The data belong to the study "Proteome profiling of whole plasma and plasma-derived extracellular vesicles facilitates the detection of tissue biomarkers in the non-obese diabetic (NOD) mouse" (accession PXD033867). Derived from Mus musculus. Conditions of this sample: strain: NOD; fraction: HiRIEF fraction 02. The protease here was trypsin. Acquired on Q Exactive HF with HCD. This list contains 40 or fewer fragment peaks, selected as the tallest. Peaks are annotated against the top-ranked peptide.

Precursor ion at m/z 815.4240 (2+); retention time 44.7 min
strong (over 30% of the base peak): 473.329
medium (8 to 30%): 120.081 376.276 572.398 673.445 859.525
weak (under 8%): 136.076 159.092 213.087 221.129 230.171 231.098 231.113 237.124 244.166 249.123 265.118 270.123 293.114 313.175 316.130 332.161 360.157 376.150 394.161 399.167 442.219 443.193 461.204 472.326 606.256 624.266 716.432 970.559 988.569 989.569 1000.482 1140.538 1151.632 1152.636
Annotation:
m/z 376.28: y1
m/z 473.33: y2
m/z 572.40: y3
m/z 673.45: y4
m/z 859.53: y5
m/z 988.57: y6
m/z 1151.63: y7
m/z 231.10: b2
m/z 970.56: y6-H2O
m/z 213.09: b2-H2O
m/z 360.16: b3-H2O
m/z 461.20: b4-H2O
m/z 624.27: b5-H2O
m/z 221.13: internal TF-CO
m/z 231.11: internal TF-H2O
m/z 237.12: internal TY-CO
m/z 249.12: internal TF
m/z 265.12: internal TY
m/z 293.11: internal YE
m/z 316.13: internal EW
m/z 376.15: internal TYE-H2O
m/z 394.16: internal TYE
m/z 120.08: immonium F
m/z 136.08: immonium Y
m/z 159.09: immonium W
m/z 230.17: intact tag
m/z 989.57: y6 isotope
m/z 1152.64: y7 isotope
Proposed sequence: ETFTYEWTVPK(tmt) [confident]
Theoretical neutral mass: 1628.8289 Da | Precursor mass error: +2.8 ppm | Cleavages seen: 8 of 10 | Protein's organism: Mus musculus